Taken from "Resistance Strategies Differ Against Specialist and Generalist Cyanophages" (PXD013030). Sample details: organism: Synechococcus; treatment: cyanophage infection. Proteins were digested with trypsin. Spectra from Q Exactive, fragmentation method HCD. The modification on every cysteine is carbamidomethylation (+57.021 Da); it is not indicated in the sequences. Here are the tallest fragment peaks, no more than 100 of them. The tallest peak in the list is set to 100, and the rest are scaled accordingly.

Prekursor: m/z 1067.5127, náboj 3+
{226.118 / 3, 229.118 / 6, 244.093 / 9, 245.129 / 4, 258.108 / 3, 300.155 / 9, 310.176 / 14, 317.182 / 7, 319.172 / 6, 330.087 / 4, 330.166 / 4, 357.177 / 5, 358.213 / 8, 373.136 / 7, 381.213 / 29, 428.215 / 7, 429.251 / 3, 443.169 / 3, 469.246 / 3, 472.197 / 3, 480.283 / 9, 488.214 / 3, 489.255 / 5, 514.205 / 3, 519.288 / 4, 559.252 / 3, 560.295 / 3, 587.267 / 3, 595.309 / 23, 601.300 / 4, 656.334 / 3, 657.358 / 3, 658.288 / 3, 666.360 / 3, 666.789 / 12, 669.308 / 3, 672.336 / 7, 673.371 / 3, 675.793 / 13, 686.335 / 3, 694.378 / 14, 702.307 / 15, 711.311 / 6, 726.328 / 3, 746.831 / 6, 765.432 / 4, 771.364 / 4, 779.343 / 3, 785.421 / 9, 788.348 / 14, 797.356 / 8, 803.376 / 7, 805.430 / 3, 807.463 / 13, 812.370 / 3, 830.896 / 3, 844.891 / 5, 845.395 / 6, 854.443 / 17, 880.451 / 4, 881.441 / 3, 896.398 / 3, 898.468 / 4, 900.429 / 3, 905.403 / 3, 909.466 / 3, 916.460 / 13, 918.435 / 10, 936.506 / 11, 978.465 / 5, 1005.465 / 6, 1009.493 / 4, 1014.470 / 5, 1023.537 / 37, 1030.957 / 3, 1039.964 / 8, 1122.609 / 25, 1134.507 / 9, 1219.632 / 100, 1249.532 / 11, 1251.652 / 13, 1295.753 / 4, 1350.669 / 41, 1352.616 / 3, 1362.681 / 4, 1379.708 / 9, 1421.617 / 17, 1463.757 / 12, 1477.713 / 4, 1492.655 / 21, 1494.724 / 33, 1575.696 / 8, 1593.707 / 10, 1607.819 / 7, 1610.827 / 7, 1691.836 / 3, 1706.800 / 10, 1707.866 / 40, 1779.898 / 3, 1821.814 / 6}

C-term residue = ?
Lysine (K).

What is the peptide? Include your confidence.
DIAAERDFSEDTAATIDQEVSELVDVAYK (firm, 99%)

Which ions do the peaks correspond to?
229.118 [b2+], 244.093 [internal DQ], 258.108 [internal QE], 300.155 [b3+], 310.176 [y2+], 330.166 [internal TID], 357.177 [internal IDQ], 373.136 [internal DQE], 381.213 [y3+], 480.283 [y4+], 595.309 [y5+], 656.334 [b6+], 666.789 [b12-H2O++], 675.793 [b12++], 694.378 [y6+], 702.307 [b13-H2O++], 711.311 [b13++], 746.831 [b14++], 771.364 [b7+], 788.348 [b15-H2O++], 797.356 [b15++], 807.463 [y7+], 844.891 [b16-H2O++], 845.395 [b16-H2O++ M+1], 900.429 [b8-H2O+], 918.435 [b8+], 936.506 [y8+], 1005.465 [b9+], 1023.537 [y9+], 1030.957 [b19-H2O++], 1039.964 [b19++], 1122.609 [y10+], 1134.507 [b10+], 1249.532 [b11+], 1251.652 [y11+], 1352.616 [b25-NH3++], 1362.681 [y12-NH3+], 1379.708 [y12+], 1421.617 [b13+], 1477.713 [y13-NH3+], 1492.655 [b14+], 1494.724 [y13+], 1575.696 [b15-H2O+], 1593.707 [b15+], 1607.819 [y14+], 1691.836 [y15-NH3+], 1706.800 [b16+], 1779.898 [y16+], 1821.814 [b17+]

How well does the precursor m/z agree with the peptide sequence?
The m/z calculates to 1067.5088, so the error is +3.7 ppm.

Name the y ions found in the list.
y2, y3, y4, y5, y6, y7, y8, y9, y10, y11, y12, y13, y14 and y16.